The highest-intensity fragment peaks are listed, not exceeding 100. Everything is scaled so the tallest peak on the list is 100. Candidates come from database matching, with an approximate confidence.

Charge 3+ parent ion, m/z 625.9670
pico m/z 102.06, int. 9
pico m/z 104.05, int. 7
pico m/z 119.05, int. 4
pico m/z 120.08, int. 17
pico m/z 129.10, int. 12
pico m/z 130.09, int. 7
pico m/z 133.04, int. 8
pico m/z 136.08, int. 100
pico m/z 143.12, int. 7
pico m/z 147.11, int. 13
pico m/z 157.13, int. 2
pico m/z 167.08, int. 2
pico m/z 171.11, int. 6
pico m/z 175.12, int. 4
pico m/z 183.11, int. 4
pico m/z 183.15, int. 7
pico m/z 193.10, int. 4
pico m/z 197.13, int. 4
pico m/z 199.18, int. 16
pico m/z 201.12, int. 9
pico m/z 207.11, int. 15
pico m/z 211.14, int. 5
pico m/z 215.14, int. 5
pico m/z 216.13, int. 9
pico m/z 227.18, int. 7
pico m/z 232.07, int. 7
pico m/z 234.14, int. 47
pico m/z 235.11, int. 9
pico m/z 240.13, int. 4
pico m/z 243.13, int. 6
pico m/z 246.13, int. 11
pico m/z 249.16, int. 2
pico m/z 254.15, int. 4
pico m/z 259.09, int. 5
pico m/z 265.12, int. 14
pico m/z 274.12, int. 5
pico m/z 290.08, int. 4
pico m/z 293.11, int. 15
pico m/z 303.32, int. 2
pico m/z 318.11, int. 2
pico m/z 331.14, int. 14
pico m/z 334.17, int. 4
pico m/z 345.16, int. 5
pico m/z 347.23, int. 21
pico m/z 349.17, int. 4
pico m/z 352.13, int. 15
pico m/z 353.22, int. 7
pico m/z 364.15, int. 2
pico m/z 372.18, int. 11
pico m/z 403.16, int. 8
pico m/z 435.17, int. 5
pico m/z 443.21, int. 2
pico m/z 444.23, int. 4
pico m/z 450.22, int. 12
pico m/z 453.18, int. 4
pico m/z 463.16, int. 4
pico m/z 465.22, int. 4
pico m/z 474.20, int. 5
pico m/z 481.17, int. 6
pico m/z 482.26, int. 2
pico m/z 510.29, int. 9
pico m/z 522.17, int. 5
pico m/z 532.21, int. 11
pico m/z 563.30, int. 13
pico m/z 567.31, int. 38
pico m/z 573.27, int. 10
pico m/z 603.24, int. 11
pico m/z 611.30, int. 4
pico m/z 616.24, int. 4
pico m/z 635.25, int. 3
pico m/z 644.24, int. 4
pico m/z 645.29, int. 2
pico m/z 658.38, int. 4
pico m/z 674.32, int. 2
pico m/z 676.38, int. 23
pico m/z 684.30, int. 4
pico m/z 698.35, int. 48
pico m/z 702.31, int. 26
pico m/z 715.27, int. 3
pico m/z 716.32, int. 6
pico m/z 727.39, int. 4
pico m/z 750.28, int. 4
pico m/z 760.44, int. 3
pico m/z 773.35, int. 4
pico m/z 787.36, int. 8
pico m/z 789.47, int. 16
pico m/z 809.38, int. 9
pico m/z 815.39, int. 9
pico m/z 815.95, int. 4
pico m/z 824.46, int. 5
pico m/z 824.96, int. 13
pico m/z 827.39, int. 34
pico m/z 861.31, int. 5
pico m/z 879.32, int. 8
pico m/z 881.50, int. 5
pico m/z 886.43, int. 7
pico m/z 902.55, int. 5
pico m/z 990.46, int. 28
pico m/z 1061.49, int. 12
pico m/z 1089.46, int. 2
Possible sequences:
- VAC(+57.02)IEEIAYEMGYISK [50%]
- VAC(+57.02)LEEIAYEMGYISK [50%]
I/L variants: identical fragment masses.
Neutral mass: 1874.879 Da
Identified fragments, taking the likeliest candidate: Imm-E at 102.06, Imm-M at 104.05, y1-H2O at 129.10, y1-NH3 at 130.09, Imm-C(cam) at 133.04, Imm-Y at 136.08, a2 at 143.12, y1 at 147.11, b2 at 171.11, int. IS-H2O at 183.11, int. IS at 201.12, int. AY-CO at 207.11, int. IE-CO at 215.14, y2-H2O at 216.13, int. AC(+57.02) at 232.07, y2 at 234.14, int. AY at 235.11, int. IE at 243.13, int. C(+57.02)I-CO at 246.13, int. EE at 259.09, int. YE-CO at 265.12, int. C(+57.02)I at 274.12, int. YE at 293.11, int. EMG at 318.11, b3 at 331.14, int. GYI at 334.17, int. AC(+57.02)I at 345.16, y3 at 347.23, int. MGY at 352.13, int. AYE at 364.15, int. IEE at 372.18, int. C(+57.02)IE at 403.16, int. EEIA at 443.21, b4 at 444.23, int. MGYI at 465.22, int. AC(+57.02)IE at 474.20, int. YEMG at 481.17, y4 at 510.29, int. C(+57.02)IEE at 532.21, y5 at 567.31, b5 at 573.27, a6 at 674.32, b6-H2O at 684.30, y6 at 698.35, b6 at 702.31, y7-H2O at 809.38, b7 at 815.39, y7 at 827.39, b8 at 886.43, y8 at 990.46, y9 at 1061.49

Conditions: The sample: organism: microbial mat metagenome (Epsilon- and Gammaproteobacteria); material: filamentous microbial biofilm; setting: shallow-water marine gas vent, about 3 m depth; extract: total protein, Laemmli buffer and urea, in-gel trypsin digest; method: label-free nanoLC-MS/MS, C18, Q Exactive HF, data-dependent acquisition. The peptides come from proteins digested with trypsin.